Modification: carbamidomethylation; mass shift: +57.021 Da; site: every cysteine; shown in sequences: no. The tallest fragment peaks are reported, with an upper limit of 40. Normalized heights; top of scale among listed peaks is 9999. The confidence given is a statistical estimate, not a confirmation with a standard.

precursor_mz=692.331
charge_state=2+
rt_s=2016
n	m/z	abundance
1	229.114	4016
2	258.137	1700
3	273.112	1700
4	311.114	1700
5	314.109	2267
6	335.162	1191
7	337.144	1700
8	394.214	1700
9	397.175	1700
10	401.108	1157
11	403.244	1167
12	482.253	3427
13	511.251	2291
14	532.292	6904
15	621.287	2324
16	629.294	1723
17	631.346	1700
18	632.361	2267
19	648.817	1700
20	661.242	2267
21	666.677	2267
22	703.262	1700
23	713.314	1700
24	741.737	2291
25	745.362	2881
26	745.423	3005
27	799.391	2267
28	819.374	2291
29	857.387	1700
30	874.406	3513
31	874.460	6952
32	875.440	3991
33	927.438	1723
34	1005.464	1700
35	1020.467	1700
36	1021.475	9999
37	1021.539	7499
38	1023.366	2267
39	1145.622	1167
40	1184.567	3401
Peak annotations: 403.244 y3, 532.292 y4, 631.346 y5, 745.362 y6, 874.406 y7, 1021.475 y8, 511.251 y8++, 1184.567 y9, 857.387 y7-NH3, 621.287 b6-H2O
Top hit: AGAYFENVEVER
Estimated confidence: firm, 99%
Intensity explained: 33%; Cleavages seen: 7 of 11; Protein match: Pectinesterase (COLO4_23317, A0A1R3IHD2); Position in protein: 192-203; Neutral mass: 1382.647 Da; Order taken from the database: A1-A3, V10-R12

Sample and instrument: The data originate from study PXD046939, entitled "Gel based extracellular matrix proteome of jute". Organism(s): Corchorus olitorius. Conditions of this sample: strain: O-4; material: seedling. Protease: trypsin. Acquisition was done on TripleTOF 6600.